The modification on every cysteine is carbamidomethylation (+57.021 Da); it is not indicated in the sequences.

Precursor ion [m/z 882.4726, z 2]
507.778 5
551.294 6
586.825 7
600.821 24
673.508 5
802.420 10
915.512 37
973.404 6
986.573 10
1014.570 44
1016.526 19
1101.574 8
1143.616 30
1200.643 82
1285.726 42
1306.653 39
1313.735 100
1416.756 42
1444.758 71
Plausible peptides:
- VINDRFGIVEGLMTTV | high
Modifications: none
Monoisotopic mass: 1762.9288 Da
Matched intensity: 77%
Bonds covered: 7 of 15
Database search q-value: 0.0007
Precursor neutral mass: 1762.931 Da
Specificity: one end was not made by the enzyme
Explained peaks: 600.82 b11^2, 802.42 b7, 915.51 b8, 986.57 a9, 1014.57 b9, 1143.62 b10, 1200.64 b11, 1285.73 a12, 1313.74 b12, 1444.76 b13

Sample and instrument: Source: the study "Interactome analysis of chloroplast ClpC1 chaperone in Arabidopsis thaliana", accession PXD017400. Organism of origin: Arabidopsis thaliana. The sample: material: rosette leaf, StrepTactin affinity eluate. The peptides result from digestion with trypsin. Mass spectrometer: Q Exactive.